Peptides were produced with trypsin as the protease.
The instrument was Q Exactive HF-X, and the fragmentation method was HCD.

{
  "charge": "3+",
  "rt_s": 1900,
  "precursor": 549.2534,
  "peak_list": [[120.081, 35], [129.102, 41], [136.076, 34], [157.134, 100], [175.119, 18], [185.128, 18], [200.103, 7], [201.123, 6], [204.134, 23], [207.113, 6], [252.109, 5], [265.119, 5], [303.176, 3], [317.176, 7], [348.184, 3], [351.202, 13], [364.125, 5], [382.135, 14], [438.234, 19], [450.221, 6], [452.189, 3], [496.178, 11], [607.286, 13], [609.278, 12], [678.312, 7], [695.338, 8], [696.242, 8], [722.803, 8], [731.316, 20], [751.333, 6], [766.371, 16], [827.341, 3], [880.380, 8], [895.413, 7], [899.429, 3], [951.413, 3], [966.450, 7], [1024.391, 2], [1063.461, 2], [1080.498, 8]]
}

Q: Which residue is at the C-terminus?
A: Lysine, symbol K.

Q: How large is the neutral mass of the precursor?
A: The expression (m/z − 1.00728) × 3 evaluates to 1644.738 Da.

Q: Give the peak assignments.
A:
204.134,y2 +GK
351.202,y3 +F
438.234,y4 +S
695.338,y6 +QE
766.371,y7 +A
895.413,y8 +E
966.450,y9 +A
1080.498,y10 +N
609.278,y11(2+) +H
731.316,y13(2+) +DE
185.128,b2 +AI
751.333,b7
880.380,b8 +E
951.413,b9 +A
129.102,y1-H2O
678.312,y6-NH3
1063.461,y10-NH3
722.803,y13-NH3(2+)
157.134,a2
200.103,internal AQ
252.109,internal HN
364.125,internal DEH-H2O
382.135,internal DEH
452.189,internal EHNA
496.178,internal DEHN
120.081,imm(F)

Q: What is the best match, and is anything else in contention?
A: AIDEHNAEAQESFGK
How sure: 99%

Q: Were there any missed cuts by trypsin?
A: No missed sites.

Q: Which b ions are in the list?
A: b2, b7, b8 and b9.

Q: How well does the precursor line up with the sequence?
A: The error is +0.2 ppm relative to the theoretical m/z of 549.2533.